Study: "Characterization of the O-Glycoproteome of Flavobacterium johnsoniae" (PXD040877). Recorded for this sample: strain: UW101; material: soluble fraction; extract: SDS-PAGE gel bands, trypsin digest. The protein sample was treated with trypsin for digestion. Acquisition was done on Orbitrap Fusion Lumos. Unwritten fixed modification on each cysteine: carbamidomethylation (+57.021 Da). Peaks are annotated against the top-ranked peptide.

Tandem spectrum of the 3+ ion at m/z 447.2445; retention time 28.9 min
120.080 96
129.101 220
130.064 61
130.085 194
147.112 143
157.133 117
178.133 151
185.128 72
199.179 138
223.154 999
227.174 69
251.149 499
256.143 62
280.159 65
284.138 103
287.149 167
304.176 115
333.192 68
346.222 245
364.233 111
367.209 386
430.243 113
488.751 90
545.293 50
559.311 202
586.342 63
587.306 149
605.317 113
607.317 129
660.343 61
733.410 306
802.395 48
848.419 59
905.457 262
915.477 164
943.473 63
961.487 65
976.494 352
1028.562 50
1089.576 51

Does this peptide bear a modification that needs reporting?
No, there is none to report.

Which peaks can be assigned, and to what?
a2 (223.154) | b2 (251.149) | y5^2+ (367.209) | y8 (976.494) | y5 (733.410) | y7 (905.457) | b3-18 (346.222) | y1-18 (129.101) | y1-17 (130.085) | internal FRPW (587.306) | y1 (147.112) | internal IL-28 (199.179) | b6 (607.317) | internal LA-28 (157.133) | internal FR (304.176) | y3 (430.243) | b3 (364.233) | internal PW (284.138) | immonium F (120.080) | y8^2+ (488.751) | internal LA (185.128) | internal IL (227.174) | y2 (333.192) | y4 (586.342) | internal PW-28 (256.143) | y9 (1089.576) | y9^2+ (545.293)

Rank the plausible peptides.
  HILAGDFRPWK (0.99)

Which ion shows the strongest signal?
The identity of the m/z 223.154 peak is a2: the first 2 residues (HI), charge 1+, minus CO.